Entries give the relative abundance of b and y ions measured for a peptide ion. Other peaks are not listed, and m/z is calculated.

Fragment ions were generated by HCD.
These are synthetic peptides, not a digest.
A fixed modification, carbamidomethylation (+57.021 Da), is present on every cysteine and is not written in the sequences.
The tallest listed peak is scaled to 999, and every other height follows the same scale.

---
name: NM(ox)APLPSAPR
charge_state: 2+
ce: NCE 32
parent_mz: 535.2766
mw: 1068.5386
mz_values: [175.119, 262.086, 264.150, 272.172, 333.123, 343.209, 369.219, 430.241, 527.294, 640.378, 737.430, 808.468]
intensity_values: [20, 579, 40, 40, 150, 10, 30, 20, 350, 50, 999, 400]
assignment: ["y1", "b2", "y5++", "y2", "b3", "y3", "y7++", "y4", "y5", "y6", "y7", "y8"]

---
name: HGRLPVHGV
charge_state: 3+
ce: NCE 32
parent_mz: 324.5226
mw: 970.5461
mz_values: [118.086, 175.108, 176.098, 195.088, 232.640, 254.648, 281.166, 312.167, 330.701, 351.189, 399.230, 411.235, 417.751, 427.741, 464.273, 508.288, 561.326, 660.394]
intensity_values: [380, 230, 230, 190, 180, 20, 999, 210, 919, 220, 70, 20, 40, 30, 220, 30, 70, 509]
assignment: ["y1", "y2", "b3++", "b2", "b4++", "y5++", "b5++", "y3", "b6++", "b3", "b7++", "y4", "y8++", "b8++", "b4", "y5", "b5", "b6"]

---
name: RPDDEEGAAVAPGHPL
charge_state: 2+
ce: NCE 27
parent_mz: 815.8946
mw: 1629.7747
mz_values: [229.155, 254.161, 366.214, 369.188, 423.235, 435.683, 471.202, 484.215, 520.288, 520.736, 556.254, 591.325, 613.258, 690.393, 701.821, 742.300, 750.347, 870.359, 889.489, 941.396, 1040.464, 1111.501, 1147.574, 1208.554, 1262.601, 1265.576, 1377.628, 1402.635]
intensity_values: [470, 70, 80, 80, 20, 20, 60, 100, 460, 60, 40, 140, 10, 20, 999, 30, 70, 30, 20, 90, 250, 769, 40, 10, 30, 230, 30, 270]
assignment: ["y2", "b2", "y3", "b3", "y4", "b8++", "b9++", "b4", "y5", "b10++", "b11++", "y6", "b5", "y7", "b14++", "b6", "b15++", "b8", "y10", "b9", "b10", "b11", "y12", "b12", "y13", "b13", "y14", "b14"]

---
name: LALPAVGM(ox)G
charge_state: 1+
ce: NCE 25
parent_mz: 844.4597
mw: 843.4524
mz_values: [298.213, 379.165, 466.302, 547.254, 565.371, 622.392, 660.339, 769.428]
intensity_values: [30, 60, 70, 999, 280, 60, 210, 80]
assignment: ["b3", "y4", "b5", "y6", "b6", "b7", "y7", "b8"]

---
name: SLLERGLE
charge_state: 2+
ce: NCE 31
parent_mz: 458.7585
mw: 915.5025
mz_values: [148.060, 201.123, 358.701, 474.267, 599.351, 603.310, 656.373, 716.394, 769.457, 829.478]
intensity_values: [70, 170, 30, 70, 10, 280, 30, 999, 30, 20]
assignment: ["y1", "b2", "y6++", "y4", "b5", "y5", "b6", "y6", "b7", "y7"]

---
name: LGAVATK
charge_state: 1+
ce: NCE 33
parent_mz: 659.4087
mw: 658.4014
mz_values: [147.113, 171.113, 242.150, 248.160, 319.198, 341.218, 412.255, 418.266, 489.303, 513.303, 546.325]
intensity_values: [240, 310, 939, 649, 999, 320, 210, 310, 150, 120, 180]
assignment: ["y1", "b2", "b3", "y2", "y3", "b4", "b5", "y4", "y5", "b6", "y6"]

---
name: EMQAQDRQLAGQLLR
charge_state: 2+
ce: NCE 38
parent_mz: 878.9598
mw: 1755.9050
mz_values: [175.119, 288.203, 389.149, 401.287, 527.828, 586.367, 657.404, 770.488, 814.438, 898.547, 987.431, 1228.574, 1582.801]
intensity_values: [999, 120, 180, 120, 749, 220, 390, 200, 150, 250, 110, 150, 180]
assignment: ["y1", "y2", "b3", "y3", "y9++", "y5", "y6", "y7", "y14++", "y8", "b8", "b11", "b14"]

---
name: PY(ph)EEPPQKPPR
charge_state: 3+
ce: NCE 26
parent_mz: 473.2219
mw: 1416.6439
mz_values: [175.119, 185.116, 249.163, 272.172, 341.090, 361.719, 369.224, 410.245, 470.132, 474.767, 497.319, 539.288, 599.175, 625.378, 660.803, 696.228, 722.431, 793.280, 921.339]
intensity_values: [70, 30, 50, 40, 70, 100, 669, 999, 110, 20, 310, 40, 759, 150, 120, 300, 100, 20, 180]
assignment: ["y1", "y3++", "y4++", "y2", "b2", "y6++", "y3", "y7++", "b3", "y8++", "y4", "y9++", "b4", "y5", "y10++", "b5", "y6", "b6", "b7"]

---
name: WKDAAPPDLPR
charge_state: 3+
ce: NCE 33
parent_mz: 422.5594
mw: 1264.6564
mz_values: [158.094, 175.119, 272.172, 286.645, 299.171, 315.182, 335.171, 347.698, 385.256, 430.208, 500.283, 501.246, 572.283, 597.336, 669.336, 694.388]
intensity_values: [70, 130, 160, 10, 210, 30, 20, 370, 599, 30, 240, 30, 170, 999, 10, 90]
assignment: ["b2++", "y1", "y2", "b5++", "y5++", "b2", "b6++", "y6++", "y3", "b3", "y4", "b4", "b5", "y5", "b6", "y6"]

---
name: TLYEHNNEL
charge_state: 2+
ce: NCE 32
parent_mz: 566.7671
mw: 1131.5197
mz_values: [132.102, 215.139, 261.145, 378.202, 436.698, 489.230, 507.245, 626.289, 644.304, 755.332, 758.347, 872.390, 918.395, 1001.432, 1031.479]
intensity_values: [330, 939, 20, 40, 70, 50, 30, 589, 100, 150, 150, 280, 999, 190, 60]
assignment: ["y1", "b2", "y2", "b3", "b7++", "y4", "b4", "y5", "b5", "y6", "b6", "b7", "y7", "b8", "y8"]

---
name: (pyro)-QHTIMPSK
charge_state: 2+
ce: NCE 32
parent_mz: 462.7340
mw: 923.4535
mz_values: [147.113, 234.145, 249.098, 331.198, 350.146, 407.218, 462.238, 463.230, 575.322, 594.270, 676.370]
intensity_values: [240, 250, 629, 999, 589, 40, 490, 649, 110, 150, 250]
assignment: ["y1", "y2", "b2", "y3", "b3", "y7++", "y4", "b4", "y5", "b5", "y6"]